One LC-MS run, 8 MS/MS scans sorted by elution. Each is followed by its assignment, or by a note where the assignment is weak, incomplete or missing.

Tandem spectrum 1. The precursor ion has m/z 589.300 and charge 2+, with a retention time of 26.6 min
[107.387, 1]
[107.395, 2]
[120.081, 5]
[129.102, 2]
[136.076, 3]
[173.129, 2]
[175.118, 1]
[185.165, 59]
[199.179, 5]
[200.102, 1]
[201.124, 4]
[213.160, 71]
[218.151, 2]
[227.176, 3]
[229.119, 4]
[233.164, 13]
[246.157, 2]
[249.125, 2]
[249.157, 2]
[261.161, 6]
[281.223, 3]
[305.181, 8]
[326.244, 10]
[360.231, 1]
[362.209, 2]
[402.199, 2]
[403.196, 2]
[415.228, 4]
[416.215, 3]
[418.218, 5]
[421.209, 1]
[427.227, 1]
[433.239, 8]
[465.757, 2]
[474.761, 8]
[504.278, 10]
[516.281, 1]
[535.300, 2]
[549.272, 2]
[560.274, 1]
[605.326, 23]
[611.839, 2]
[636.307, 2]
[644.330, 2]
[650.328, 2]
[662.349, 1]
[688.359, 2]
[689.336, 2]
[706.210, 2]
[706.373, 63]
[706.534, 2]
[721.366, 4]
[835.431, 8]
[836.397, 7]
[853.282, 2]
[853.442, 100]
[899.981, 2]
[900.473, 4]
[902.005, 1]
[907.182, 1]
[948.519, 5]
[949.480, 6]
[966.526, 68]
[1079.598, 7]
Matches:
- EVLDADFAAAR: high, 90%
Calculated mass: 1176.5775 Da | Bond coverage: 7 of 10 | From protein: Uncharacterized protein (Amuc_0987, B2UQT1) | Position in protein: 7-17
Ion assignments:
- 836.397: y(8)
- 949.480: y(9)
- 120.081: imm. F
- 201.124: a(2)
- 229.119: b(2)
- 721.366: y(7)
- 535.300: y(5)
- 650.328: y(6)
- 246.157: y(2)
- 175.118: y(1)
Probable second peptide in the scan: VLIFTTAQSAK [z=2] - b(2) 213.160, y(2) 218.151, y(3) 305.181, b(3) 326.244, y(4) 433.239, y(5) 504.278, y(6) 605.326, y(7) 706.373, y(8) 853.442, y(9) 966.526

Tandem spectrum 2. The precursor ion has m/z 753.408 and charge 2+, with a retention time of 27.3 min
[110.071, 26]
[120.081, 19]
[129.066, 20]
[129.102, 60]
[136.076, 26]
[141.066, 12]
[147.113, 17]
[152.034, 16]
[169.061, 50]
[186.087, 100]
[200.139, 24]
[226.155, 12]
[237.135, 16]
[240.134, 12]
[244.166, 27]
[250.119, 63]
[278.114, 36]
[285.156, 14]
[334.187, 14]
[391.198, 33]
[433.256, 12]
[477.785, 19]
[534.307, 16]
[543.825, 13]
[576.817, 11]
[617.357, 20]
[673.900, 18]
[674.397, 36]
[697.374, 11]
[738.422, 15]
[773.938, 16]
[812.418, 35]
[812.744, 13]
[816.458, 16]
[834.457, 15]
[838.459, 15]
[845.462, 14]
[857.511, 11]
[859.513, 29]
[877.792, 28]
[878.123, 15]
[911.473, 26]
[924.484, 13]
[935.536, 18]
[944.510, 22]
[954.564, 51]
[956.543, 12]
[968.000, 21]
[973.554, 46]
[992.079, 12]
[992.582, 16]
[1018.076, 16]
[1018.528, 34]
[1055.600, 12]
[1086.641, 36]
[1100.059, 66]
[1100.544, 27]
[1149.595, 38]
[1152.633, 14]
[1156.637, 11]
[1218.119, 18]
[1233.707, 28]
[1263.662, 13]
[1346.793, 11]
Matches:
- TPGVHLEGPFINPK: low, 55%
Ion assignments:
- 129.102: y(1)-18
- 244.166: y(2)
- 110.071: imm. H
- 120.081: imm. F
- 147.113: y(1)
- 226.155: y(2)-18

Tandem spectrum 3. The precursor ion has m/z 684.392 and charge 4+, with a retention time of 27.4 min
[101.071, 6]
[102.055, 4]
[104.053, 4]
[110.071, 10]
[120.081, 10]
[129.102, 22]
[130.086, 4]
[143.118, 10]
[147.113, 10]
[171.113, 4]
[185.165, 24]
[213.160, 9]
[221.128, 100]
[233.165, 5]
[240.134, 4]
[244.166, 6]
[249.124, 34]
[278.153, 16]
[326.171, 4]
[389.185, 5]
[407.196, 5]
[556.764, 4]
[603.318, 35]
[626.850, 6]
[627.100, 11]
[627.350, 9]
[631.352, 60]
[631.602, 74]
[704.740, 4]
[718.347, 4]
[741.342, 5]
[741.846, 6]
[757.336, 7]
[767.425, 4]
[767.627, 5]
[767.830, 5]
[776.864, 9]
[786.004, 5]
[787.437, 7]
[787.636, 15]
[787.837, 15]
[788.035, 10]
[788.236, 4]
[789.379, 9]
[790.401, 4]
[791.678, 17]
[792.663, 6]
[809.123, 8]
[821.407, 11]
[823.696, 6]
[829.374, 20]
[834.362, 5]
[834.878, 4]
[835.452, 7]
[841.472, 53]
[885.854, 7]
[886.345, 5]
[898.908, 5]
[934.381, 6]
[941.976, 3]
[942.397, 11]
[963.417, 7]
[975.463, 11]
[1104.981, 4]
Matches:
- LVPGQQPERIATLLEEHVKKHSPK: low, 60%
Ion assignments:
- 631.602: y(22)^4 M+1
- 631.352: y(22)^4
- 841.472: y(22)^3
- 185.165: a(2)
- 129.102: y(1)-18
- 110.071: imm. H
- 147.113: y(1)
- 213.160: b(2)
- 809.123: y(21)^3
- 244.166: y(2)
- 101.071: imm. Q
- 704.740: y(18)^3
- 130.086: y(1)-17
- 102.055: imm. E
Probable second peptide in the scan: TFICSEKEEDAGPTNHWADPVEMK [z=4] - b(2) 249.124, y(2) 278.153, y(3) 407.196, y(5) 603.318, y(6) 718.347, y(7) 789.379, y(8) 975.463

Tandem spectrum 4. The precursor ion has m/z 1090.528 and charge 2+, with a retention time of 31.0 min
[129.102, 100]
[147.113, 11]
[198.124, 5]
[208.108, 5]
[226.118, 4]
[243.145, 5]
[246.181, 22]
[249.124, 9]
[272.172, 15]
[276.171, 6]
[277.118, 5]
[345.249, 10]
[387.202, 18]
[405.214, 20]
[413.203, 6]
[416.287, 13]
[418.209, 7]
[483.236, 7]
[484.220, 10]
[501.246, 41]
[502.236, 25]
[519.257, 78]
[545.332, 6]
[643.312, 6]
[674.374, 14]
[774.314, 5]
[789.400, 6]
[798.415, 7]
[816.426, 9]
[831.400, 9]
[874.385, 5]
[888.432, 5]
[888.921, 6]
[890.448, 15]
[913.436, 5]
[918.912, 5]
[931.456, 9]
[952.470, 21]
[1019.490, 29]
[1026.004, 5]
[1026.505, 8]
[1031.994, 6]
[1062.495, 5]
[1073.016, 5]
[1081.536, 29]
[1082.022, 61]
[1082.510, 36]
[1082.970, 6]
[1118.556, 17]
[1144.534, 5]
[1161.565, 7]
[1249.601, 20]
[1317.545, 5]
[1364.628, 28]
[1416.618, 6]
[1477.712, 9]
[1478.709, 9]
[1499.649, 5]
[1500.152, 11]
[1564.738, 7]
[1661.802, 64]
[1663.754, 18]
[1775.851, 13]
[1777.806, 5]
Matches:
- EFKNPSLDMVETDEEAVVK: very high, 99%
Calculated mass: 2179.0355 Da | Bond coverage: 18 of 18 | From protein: Uncharacterized protein (Amuc_1099, B2UR40) | Position in protein: 230-248
Ion assignments:
- 129.102: y(1)-18
- 519.257: b(4)
- 1661.802: y(15)
- 1082.022: parent-17^2
- 501.246: b(4)-18
- 1019.490: y(9)
- 1364.628: y(12)
- 246.181: y(2)
- 952.470: y(17)^2
- 405.214: b(3)
- 1249.601: y(11)
- 387.202: b(3)-18
- 1118.556: y(10)
- 890.448: y(8)
- 674.374: y(6)
- 1775.851: y(16)
- 416.287: y(4)
- 147.113: y(1)
- 345.249: y(3)
- 831.400: y(15)^2
- 816.426: b(7)
- 1478.709: y(13) M+1
- 249.124: a(2)
- 931.456: b(8)
- 1477.712: y(13)
- 1026.505: y(18)^2 M+1
- 1564.738: y(14)
- 1161.565: b(10)
- 798.415: b(7)-18
- 413.203: internal PSLD
- 545.332: y(5)
- 789.400: y(7)
- 276.171: internal FK
- 643.312: internal PSLDMV
- 277.118: b(2)
- 243.145: internal KN
- 1026.004: y(18)^2
- 1144.534: b(10)-17
- 888.432: y(16)^2
- 1062.495: b(9)
- 913.436: b(8)-18

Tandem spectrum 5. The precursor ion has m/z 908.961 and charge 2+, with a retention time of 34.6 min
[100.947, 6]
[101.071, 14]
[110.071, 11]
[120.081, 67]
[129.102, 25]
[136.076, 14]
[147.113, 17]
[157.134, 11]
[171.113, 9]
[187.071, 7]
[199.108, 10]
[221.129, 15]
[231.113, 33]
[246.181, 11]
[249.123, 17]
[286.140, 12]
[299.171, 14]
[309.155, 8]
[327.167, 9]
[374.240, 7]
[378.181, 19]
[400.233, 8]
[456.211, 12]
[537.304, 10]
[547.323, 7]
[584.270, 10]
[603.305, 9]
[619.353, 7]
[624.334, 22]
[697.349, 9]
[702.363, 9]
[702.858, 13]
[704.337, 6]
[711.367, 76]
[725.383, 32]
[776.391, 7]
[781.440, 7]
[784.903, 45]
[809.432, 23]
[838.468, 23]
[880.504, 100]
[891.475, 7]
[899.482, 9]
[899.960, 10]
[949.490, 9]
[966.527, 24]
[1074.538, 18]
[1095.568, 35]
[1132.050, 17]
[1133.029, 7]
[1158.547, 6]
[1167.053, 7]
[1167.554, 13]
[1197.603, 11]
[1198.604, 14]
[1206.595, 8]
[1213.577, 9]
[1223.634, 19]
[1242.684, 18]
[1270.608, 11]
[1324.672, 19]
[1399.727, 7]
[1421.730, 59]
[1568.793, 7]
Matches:
- FTFPTQEQLTSYQVK: very high, 99%
Calculated mass: 1815.9043 Da | Bond coverage: 13 of 14 | From protein: Peptidase M16 domain protein (Amuc_0576, B2UPD6) | Position in protein: 650-664
Ion assignments:
- 711.367: y(12)^2
- 120.081: imm. F
- 1421.730: y(12)
- 784.903: y(13)^2
- 1095.568: y(9)
- 231.113: b(2)-18
- 725.383: y(6)
- 129.102: y(1)-18
- 966.527: y(8)
- 838.468: y(7)
- 624.334: y(5)
- 1324.672: y(11)
- 378.181: b(3)-18
- 1223.634: y(10)
- 249.123: b(2)
- 147.113: y(1)
- 221.129: a(2)
- 101.071: imm. Q
- 136.076: imm. Y
- 702.858: y(12)-17^2
- 456.211: internal PTQE
- 246.181: y(2)
- 899.960: parent-18^2
- 199.108: internal PT
- 537.304: y(4)
- 584.270: internal PTQEQ
- 702.363: y(12)-18^2
- 327.167: internal PTQ
- 171.113: internal PT-28
- 697.349: internal PTQEQL
- 309.155: internal PTQ-18
- 1206.595: y(10)-17
- 776.391: y(13)-17^2
- 374.240: y(3)
- 1568.793: y(13)
- 704.337: b(6)-18

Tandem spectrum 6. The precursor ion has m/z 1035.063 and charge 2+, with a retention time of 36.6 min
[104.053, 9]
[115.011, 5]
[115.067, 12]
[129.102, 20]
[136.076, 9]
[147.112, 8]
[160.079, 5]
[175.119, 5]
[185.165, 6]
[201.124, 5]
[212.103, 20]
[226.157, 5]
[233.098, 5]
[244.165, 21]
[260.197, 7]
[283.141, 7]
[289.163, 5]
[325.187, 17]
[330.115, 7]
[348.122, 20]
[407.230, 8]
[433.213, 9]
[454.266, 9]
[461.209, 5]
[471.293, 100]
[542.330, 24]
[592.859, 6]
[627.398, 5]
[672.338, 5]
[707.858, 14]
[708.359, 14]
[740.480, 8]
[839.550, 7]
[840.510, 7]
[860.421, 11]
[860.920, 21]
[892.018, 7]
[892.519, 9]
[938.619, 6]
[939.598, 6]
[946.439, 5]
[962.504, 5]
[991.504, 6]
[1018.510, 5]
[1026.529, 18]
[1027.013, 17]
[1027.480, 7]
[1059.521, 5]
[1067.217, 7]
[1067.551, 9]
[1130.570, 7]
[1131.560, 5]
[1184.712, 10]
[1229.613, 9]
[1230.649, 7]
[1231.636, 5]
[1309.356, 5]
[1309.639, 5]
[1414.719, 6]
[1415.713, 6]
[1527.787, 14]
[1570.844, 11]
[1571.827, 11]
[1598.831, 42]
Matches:
- GNDQVRFELAVNALAPNIK: very high, 99%
Calculated mass: 2068.1065 Da | Bond coverage: 10 of 18 | From protein: Argininosuccinate synthase (argG, B2UP27) | Position in protein: 119-137
Ion assignments:
- 471.293: y(4)
- 1598.831: b(15)
- 542.330: y(5)
- 212.103: internal PN
- 129.102: y(1)-18
- 325.187: internal PNI
- 1527.787: b(14)
- 708.359: b(13)^2 M+1
- 707.858: b(13)^2
- 1570.844: a(15)
- 454.266: y(4)-17
- 892.519: y(16)^2 M+1
- 147.112: y(1)
- 260.197: y(2)
- 892.018: y(16)^2
- 1130.570: b(10)
- 283.141: internal APN
- 1415.713: b(13) M+1
- 1414.719: b(13)
- 1059.521: b(9)
- 672.338: b(12)^2
- 946.439: b(8)

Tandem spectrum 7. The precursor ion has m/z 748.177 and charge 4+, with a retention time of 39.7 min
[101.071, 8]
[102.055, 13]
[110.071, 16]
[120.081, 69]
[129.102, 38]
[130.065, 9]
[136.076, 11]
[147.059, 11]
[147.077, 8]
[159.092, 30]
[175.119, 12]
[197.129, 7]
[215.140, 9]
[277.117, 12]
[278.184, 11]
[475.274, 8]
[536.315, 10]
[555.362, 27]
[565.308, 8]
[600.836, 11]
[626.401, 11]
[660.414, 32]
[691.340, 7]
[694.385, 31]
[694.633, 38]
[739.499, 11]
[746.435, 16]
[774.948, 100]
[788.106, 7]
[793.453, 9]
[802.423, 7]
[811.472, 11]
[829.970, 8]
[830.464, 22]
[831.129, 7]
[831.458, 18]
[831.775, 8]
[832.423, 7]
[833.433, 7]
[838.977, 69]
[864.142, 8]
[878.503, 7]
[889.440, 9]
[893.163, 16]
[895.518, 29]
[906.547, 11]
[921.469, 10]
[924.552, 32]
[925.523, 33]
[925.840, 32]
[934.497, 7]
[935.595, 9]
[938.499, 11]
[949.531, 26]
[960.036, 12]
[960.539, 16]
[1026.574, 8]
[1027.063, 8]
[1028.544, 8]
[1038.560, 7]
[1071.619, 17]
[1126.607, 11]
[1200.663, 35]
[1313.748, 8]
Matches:
- ELLRTPTLFELQGGDERVPVIAPAVIR: high, 90%
Calculated mass: 2988.6760 Da | Bond coverage: 12 of 26 | From protein: Uncharacterized protein (Amuc_1843, B2UN49) | Position in protein: 189-215
Ion assignments:
- 774.948: y(15)^2
- 120.081: imm. F
- 838.977: y(16)^2
- 1200.663: b(10)
- 660.414: y(12)^2
- 924.552: b(8)
- 895.518: y(17)^2
- 555.362: y(5)
- 830.464: y(16)-17^2
- 1071.619: b(9)
- 746.435: y(14)^2
- 960.539: y(18)^2 M+1
- 102.055: a(1)
- 175.119: y(1)
- 960.036: y(18)^2
- 277.117: internal FE
- 600.836: b(10)^2
- 278.184: y(5)^2
- 906.547: b(8)-18
- 626.401: y(6)
- 811.472: b(7)
- 536.315: b(9)^2
- 935.595: y(9)
- 215.140: a(2)
- 793.453: b(7)-18
- 829.970: y(16)-18^2
- 1313.748: b(11)
- 101.071: imm. Q
- 197.129: internal VP

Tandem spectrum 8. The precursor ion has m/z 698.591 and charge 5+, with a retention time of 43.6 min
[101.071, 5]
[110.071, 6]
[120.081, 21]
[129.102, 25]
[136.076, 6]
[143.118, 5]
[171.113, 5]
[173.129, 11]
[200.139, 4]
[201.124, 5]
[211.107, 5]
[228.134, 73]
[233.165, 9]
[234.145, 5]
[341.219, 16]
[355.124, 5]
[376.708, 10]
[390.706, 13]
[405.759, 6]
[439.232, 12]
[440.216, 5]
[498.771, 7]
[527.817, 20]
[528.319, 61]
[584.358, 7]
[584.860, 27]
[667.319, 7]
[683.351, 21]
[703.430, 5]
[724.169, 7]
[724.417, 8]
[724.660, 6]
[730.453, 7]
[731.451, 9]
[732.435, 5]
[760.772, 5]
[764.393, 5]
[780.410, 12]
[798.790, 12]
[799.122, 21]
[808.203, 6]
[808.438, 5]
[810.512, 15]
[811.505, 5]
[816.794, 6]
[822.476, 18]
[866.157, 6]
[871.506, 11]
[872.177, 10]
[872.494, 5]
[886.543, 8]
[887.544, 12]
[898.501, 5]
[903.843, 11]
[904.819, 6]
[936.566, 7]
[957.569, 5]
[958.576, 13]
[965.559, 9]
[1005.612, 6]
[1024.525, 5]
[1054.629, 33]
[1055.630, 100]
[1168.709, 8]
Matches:
- FLLHDGPPFANGDVHMGTALNKILKDLVLKSK: high, 90%
Calculated mass: 3487.9014 Da | Bond coverage: 9 of 31 | From protein: Isoleucine--tRNA ligase (ileS, B2UM84) | Position in protein: 57-88
Ion assignments:
- 1054.629: y(19)^2
- 129.102: y(1)-18
- 799.122: y(22)^3 M+1
- 683.351: b(6)
- 120.081: imm. F
- 822.476: y(23)^3
- 390.706: b(7)^2
- 798.790: y(22)^3
- 439.232: b(8)^2
- 780.410: b(7)
- 871.506: y(24)^3
- 903.843: y(25)^3
- 233.165: a(2)
- 936.566: y(17)^2
- 110.071: imm. H
- 234.145: y(2)
- 760.772: y(21)^3
- 1024.525: b(9)
- 703.430: y(19)^3

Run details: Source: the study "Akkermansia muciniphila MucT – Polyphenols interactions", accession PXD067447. Organism(s): Akkermansia muciniphila ATCC BAA-835. The proteins were cleaved with trypsin. Fragmentation by HCD; spectra measured on Orbitrap Exploris 480.